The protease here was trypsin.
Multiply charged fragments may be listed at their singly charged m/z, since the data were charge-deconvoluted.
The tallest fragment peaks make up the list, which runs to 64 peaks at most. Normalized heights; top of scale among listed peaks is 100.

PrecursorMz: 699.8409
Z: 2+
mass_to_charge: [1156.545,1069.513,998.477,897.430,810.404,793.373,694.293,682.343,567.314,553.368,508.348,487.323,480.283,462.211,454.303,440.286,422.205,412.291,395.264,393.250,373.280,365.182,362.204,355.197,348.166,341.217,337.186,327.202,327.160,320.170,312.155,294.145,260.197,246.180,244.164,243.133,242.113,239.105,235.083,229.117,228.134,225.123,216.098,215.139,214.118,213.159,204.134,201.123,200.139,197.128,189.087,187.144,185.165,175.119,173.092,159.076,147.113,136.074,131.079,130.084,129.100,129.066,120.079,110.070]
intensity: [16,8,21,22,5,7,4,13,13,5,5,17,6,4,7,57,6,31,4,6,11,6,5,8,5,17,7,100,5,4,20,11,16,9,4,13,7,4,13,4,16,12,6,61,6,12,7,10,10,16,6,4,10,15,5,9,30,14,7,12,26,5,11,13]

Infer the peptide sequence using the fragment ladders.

The precursor ion (m/z 699.8409, charge 2+) has a neutral mass of 1397.667 Da.

y series read C-terminus first; origin at water plus a proton (19.018):
y1 147.113: +128.095 = K
y2 246.180: +99.067 = V
y3 393.250: +147.070 = F
y4 480.283: +87.033 = S
y5 567.314: +87.031 = S
y6 682.343: +115.029 = D
y7 810.404: +128.061 = Q
y8 897.430: +87.026 = S
y9 998.477: +101.047 = T
y10 1069.513: +71.036 = A
y11 1156.545: +87.032 = S
The gap from the last y ion to the whole peptide (MH+) is 242.13, which corresponds to a mass that would fit E + L/I, or K + N

Putting the steps together: [242.13 Da]SATSQDSSFVK. This is not a full sequence.

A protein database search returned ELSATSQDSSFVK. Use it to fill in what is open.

EL weighs 242.127, for the gap of 242.13.
Its calculated mass is 1397.667 Da, and the precursor gives 1397.667.

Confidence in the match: 0.99
Assigned peaks: 120.079 is Imm-F, 129.100 is y1-H2O, 130.084 is y1-NH3, 147.113 is y1, 215.139 is a2, 225.123 is b2-H2O, 243.133 is b2, 246.180 is y2, 312.155 is b3-H2O, 393.250 is y3, 480.283 is y4, 567.314 is y5, 682.343 is y6, 793.373 is y7-NH3, 810.404 is y7, 897.430 is y8, 998.477 is y9, 1069.513 is y10, 1156.545 is y11